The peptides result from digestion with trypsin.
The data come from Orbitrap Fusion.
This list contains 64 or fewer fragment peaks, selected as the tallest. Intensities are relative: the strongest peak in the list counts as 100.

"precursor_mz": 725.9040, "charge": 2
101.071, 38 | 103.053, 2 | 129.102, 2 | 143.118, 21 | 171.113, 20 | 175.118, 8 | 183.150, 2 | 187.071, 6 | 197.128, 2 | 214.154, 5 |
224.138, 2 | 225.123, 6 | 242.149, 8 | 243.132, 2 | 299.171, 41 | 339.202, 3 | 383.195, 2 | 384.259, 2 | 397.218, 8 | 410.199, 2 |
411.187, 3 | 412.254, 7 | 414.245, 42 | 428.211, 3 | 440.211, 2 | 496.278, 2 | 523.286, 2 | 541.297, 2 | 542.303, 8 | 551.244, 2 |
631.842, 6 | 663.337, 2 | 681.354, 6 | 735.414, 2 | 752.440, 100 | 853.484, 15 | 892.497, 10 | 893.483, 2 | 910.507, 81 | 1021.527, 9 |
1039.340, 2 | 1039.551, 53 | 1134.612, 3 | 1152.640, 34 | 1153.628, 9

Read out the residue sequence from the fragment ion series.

The precursor appears at m/z 725.9040 with charge 2+; its neutral mass is 1449.793 Da.

y ladder as read from the C-terminus, with water plus a proton (19.018) as the base:
y1 175.118: +156.100 = R
y 414.245: +239.127 = a gap of unknown composition
y 542.303: +128.058 = Q
y 752.440: +210.137 = a gap that may be L/I + P (this step gives no order)
y 853.484: +101.044 = T
y 910.507: +57.023 = G
y 1039.551: +129.044 = E
y 1152.640: +113.089 = L/I
Beyond the last y ion, up to the whole peptide (MH+): 298.16 = a gap of unknown composition

b series (read from the N-terminus; start 1.007, a proton):
b2 171.113: +170.106 = a gap that may be A + V, or G + L/I (this step gives no order)
b3 299.171: +128.058 = Q
b4 412.254: +113.083 = L/I
b5 541.297: +129.043 = E
b 1134.612: +593.315 = a gap of unknown composition
Mass difference, last b ion to MH+ minus H2O: 298.18 = a gap of unknown composition

Joining the ladders at b 1134.612 and y 414.245: 97.05 = P
Joining the ladders at b 1134.612 and y 175.118: 142.08 = possibly A + A

These singly charged ions give only part of the sequence: (170.106 Da)QLEGT(210.137 Da)QP(142.08 Da)R. Read L as L or I.

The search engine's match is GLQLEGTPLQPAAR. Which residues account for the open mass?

GL accounts for the 170.106 gap (calc. 170.106).
PL accounts for the 210.137 gap (calc. 210.137).
AA accounts for the 142.08 gap (calc. 142.074).
The peptide's calculated mass is 1449.794 Da.

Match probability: 0.99
Identified fragments: 101.071 is immonium Q | 143.118 is a2 | 171.113 is b2 | 175.118 is y1 | 187.071 is internal-EG | 214.154 is internal-LQ-CO | 225.123 is internal-LE-H2O | 242.149 is internal-LQ | 243.132 is internal-LE | 299.171 is b3 | 339.202 is internal-PLQ | 384.259 is a4 | 397.218 is y4-NH3 | 412.254 is b4 | 414.245 is y4 | 428.211 is internal-QLEG | 523.286 is b5-H2O | 541.297 is b5 | 542.303 is y5 | 631.842 is y12-H2O^2+ | 681.354 is b7-H2O | 735.414 is y7-NH3 | 752.440 is y7 | 853.484 is y8 | 892.497 is y9-H2O | 893.483 is y9-NH3 | 910.507 is y9 | 1039.551 is y10 | 1134.612 is b11 | 1152.640 is y11